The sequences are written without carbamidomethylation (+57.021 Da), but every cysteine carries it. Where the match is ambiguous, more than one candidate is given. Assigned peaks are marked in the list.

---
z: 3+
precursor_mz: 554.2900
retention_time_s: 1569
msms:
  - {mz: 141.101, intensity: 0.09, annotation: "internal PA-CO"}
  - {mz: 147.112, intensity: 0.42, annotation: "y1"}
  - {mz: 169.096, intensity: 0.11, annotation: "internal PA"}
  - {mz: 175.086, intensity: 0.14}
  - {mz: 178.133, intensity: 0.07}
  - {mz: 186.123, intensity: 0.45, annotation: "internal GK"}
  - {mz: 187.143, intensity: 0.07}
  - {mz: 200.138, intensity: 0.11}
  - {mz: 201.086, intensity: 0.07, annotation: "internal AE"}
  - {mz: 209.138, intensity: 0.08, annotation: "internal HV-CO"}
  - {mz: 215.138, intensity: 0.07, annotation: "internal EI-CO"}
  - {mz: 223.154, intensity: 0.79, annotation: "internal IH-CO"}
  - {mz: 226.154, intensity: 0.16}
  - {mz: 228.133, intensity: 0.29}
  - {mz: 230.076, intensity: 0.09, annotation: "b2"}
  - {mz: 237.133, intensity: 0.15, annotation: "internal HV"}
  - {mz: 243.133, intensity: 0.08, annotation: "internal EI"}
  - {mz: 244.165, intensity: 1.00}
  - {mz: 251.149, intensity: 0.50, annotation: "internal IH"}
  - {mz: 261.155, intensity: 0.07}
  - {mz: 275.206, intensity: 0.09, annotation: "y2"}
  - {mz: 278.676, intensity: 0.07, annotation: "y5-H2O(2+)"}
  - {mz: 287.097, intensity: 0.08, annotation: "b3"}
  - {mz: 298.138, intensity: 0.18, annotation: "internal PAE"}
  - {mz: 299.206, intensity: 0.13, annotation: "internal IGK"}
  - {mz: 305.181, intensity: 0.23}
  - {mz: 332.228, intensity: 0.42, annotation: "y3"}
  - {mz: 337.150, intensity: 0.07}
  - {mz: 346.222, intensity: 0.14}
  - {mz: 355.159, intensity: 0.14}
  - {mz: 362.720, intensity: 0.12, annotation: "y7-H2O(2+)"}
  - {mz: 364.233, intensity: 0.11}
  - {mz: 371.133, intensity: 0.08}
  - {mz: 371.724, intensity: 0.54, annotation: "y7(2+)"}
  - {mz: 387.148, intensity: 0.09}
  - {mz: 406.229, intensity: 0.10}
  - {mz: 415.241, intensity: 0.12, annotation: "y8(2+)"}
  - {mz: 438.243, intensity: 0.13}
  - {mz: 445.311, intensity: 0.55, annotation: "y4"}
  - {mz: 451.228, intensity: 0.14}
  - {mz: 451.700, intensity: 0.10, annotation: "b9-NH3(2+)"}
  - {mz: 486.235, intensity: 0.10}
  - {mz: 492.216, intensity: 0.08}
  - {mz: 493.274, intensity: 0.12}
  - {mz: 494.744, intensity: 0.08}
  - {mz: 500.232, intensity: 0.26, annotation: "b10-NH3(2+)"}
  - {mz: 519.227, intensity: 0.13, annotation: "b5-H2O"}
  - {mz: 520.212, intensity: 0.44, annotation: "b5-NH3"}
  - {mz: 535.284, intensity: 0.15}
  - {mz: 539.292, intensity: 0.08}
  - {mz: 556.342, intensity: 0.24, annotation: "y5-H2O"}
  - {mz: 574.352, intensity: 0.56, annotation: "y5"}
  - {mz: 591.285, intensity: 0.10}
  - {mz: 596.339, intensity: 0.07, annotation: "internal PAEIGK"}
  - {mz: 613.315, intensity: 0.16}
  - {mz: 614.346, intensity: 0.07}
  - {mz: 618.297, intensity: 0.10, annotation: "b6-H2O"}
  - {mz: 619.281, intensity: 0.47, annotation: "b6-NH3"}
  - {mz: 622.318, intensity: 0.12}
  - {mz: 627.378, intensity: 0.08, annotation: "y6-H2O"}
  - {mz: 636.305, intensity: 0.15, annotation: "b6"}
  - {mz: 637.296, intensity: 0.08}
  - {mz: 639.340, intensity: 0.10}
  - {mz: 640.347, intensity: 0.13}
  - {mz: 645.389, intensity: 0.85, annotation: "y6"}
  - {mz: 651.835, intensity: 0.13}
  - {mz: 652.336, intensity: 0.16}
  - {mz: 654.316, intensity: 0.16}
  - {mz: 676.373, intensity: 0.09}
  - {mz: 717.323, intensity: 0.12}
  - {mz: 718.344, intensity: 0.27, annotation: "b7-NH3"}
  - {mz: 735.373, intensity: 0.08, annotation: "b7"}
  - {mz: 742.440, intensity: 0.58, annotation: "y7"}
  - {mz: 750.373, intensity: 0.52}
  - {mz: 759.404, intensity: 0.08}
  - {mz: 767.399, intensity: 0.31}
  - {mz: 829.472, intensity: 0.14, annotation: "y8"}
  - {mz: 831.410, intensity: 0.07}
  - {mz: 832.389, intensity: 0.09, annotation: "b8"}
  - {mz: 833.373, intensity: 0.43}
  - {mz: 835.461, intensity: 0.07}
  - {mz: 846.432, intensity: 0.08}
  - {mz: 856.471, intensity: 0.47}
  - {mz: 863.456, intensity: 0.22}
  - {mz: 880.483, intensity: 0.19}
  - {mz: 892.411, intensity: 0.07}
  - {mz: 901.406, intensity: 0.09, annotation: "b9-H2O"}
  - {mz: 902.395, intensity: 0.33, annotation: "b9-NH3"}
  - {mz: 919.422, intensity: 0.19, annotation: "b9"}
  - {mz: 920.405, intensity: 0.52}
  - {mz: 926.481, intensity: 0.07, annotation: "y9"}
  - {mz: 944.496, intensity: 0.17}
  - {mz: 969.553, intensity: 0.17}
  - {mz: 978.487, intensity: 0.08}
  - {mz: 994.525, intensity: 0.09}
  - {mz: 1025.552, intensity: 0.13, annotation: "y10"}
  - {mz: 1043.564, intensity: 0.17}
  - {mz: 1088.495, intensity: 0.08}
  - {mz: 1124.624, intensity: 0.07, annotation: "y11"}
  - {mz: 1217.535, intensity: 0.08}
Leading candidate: DNGIHVVD[Dehydrated]SPAEIGKK [80%]
Observed mass: 1659.848 Da

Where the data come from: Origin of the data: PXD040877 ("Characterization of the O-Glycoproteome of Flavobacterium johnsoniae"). The biological material was derived from Flavobacterium johnsoniae UW101. Sample conditions: strain: UW101; material: soluble fraction; extract: SDS-PAGE gel bands, trypsin digest. Protein digestion was performed with trypsin. The spectra were recorded on Orbitrap Fusion Lumos.